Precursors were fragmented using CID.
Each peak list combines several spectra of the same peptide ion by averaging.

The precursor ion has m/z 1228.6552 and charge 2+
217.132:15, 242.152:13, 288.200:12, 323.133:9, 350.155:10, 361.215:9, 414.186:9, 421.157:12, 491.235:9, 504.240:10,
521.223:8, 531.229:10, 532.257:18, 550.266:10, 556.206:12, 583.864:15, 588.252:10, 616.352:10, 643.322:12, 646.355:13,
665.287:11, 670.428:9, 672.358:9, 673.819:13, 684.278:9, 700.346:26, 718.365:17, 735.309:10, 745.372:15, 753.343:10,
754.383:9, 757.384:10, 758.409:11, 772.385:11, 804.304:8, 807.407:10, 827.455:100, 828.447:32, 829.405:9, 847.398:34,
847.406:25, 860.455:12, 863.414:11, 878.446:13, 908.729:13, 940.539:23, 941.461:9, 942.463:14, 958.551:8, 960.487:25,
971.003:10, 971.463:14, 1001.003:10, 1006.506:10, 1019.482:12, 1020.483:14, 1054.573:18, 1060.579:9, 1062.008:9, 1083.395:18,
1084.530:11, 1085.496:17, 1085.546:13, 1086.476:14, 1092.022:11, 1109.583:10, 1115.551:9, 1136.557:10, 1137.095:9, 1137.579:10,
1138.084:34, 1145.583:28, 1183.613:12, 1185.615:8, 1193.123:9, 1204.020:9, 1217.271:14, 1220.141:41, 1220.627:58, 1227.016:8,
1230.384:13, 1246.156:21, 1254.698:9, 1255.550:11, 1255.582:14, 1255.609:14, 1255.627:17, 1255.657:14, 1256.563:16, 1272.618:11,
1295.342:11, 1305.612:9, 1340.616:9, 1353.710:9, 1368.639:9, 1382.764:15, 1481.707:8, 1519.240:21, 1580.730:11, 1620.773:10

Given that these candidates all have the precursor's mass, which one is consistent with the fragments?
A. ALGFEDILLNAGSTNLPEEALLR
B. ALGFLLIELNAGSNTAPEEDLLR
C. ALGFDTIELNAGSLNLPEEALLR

The answer is C. Per candidate, the matched b and y ions number 7 for A, 5 for B and 14 for C.

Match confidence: near certain
Peak assignments: 288.200 -> y2, 827.455 -> y7, 940.539 -> y8, 1054.573 -> y9, 1254.698 -> y11, 1382.764 -> y13, 1136.557 -> y21^2+, 1193.123 -> y22^2+, 242.152 -> b3, 504.240 -> b5, 718.365 -> b7, 847.406 -> b8, 960.487 -> b9, 1145.583 -> b11, 700.346 -> b7-H2O, 829.405 -> b8-H2O, 942.463 -> b9-H2O, 1272.618 -> b13-NH3, 1220.141 -> p-NH3^2+, 828.447 -> y7 M+1, 1220.627 -> p-NH3^2+ M+1